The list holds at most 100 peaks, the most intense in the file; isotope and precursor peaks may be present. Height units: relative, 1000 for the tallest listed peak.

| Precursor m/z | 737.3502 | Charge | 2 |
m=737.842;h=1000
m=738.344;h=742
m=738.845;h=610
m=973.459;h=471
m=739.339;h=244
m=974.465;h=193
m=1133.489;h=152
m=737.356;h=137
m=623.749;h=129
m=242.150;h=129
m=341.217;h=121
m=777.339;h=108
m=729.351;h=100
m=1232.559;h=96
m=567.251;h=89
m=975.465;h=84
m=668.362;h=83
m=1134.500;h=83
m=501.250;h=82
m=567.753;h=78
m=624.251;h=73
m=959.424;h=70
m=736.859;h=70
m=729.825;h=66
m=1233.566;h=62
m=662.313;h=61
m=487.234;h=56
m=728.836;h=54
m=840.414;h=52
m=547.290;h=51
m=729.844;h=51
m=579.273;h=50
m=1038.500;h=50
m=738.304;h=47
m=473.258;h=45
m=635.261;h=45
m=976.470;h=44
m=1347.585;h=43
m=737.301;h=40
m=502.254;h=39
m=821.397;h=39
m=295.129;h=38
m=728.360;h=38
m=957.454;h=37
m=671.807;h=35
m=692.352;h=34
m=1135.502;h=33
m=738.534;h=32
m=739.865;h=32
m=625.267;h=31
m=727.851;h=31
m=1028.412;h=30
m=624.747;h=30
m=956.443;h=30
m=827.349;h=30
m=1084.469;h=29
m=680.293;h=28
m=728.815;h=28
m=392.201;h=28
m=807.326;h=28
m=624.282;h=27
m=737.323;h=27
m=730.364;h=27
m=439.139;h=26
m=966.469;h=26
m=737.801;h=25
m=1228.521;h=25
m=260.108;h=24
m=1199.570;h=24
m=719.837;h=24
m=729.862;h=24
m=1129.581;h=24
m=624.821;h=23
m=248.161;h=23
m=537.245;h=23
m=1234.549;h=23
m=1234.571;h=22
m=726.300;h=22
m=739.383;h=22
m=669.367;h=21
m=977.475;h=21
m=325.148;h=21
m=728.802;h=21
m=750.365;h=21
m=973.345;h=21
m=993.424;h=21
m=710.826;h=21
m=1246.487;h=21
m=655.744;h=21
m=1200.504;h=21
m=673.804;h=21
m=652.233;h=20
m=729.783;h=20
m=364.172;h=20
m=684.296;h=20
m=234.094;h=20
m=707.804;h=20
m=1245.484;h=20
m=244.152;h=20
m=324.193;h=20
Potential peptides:
1. LQVC[Carbamidomethyl]PVDDNTNAK | 98%
Modifications: carbamidomethylation on C4
Molecular formula: C60H100N18O23S
Calculated mass: 1472.6929 Da
Backbone bonds with an ion: 6 of 12
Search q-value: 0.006
Observed mass: 1472.686 Da
Order taken from the database: L1-Q2, P5-V6, N9-K13
Marked peaks: 242.150 [b2], 260.108 [VC[Carbamidomethyl] internal], 324.193 [b3-NH3], 341.217 [b3], 473.258 [a4], 487.234 [y9^2+], 501.250 [b4], 502.254 [b4 iso1], 547.290 [y5], 567.251 [y10^2+], 567.753 [y10^2+ iso1], 662.313 [y6], 671.807 [y12-H2O^2+], 728.836 [prec-NH3^2+], 737.356 [prec^2+], 777.339 [y7], 973.459 [y9], 974.465 [y9 iso1], 975.465 [y9 iso2], 976.470 [y9 iso3], 1133.489 [y10], 1134.500 [y10 iso1], 1135.502 [y10 iso2], 1232.559 [y11], 1233.566 [y11 iso1], 1234.571 [y11 iso2]

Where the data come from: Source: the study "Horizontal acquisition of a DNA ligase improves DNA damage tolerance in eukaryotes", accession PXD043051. Material from Adineta vaga was analysed. The sample: material: whole animal soluble protein extract. Proteolytic enzyme: trypsin. The mass spectrometer was timsTOF Pro.